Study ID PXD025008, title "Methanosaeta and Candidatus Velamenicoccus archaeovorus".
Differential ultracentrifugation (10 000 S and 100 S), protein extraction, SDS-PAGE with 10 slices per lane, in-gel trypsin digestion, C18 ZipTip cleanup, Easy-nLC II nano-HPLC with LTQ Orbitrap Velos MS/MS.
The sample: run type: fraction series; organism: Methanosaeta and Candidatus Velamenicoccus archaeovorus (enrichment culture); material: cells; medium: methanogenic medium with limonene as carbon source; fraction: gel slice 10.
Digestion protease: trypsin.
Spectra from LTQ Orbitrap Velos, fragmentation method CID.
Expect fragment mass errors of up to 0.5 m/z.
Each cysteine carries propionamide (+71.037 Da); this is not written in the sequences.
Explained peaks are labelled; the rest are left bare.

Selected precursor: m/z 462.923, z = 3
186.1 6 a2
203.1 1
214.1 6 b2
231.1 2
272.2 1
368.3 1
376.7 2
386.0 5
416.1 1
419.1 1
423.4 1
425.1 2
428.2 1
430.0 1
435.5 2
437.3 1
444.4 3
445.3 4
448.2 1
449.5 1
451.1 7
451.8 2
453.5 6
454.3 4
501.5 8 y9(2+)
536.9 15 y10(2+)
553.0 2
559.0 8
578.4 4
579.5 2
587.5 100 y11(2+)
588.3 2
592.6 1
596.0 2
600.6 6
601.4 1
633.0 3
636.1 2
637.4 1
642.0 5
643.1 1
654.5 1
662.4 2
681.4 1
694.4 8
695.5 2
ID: NVTAGVNPM(ox)ALKR
Est. probability: 90%
Modified residues: oxidation on M9
Bond coverage: 3 of 12
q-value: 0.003
Residues the ladder does not order: N1-V2, G5-R13